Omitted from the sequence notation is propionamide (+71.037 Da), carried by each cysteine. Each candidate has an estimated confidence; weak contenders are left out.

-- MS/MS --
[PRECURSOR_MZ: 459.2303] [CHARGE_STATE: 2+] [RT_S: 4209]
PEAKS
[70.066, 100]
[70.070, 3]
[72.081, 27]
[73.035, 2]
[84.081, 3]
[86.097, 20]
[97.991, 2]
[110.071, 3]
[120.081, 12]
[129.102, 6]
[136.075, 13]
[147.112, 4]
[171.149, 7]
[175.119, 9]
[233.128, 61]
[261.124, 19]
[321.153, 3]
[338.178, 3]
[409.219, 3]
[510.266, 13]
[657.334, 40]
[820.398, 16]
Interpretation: PYFTAYR - 0.99
Mods: none
Error: +1.9 ppm
Explained intensity: 79%
Measured neutral mass: 916.446 Da
Peptide ends: one end was not made by the enzyme
Order not fixed by the main ion series: none
Labelled peaks:
- imm. P, 70.066
- imm. F, 120.081
- imm. Y, 136.075
- y1, 175.119
- a2, 233.128
- b2, 261.124
- y2-NH3, 321.153
- y2, 338.178
- y3, 409.219
- y4, 510.266
- y5, 657.334
- y6, 820.398

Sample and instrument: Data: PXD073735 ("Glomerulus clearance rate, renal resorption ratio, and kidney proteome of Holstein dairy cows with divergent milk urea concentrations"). Sampled organism(s): Bos taurus. Sample details: strain: German Holstein; material: kidney cortex and medulla; medium: total mixed ration, 15% crude protein. The digestion used trypsin. Instrument of acquisition: Q Exactive HF.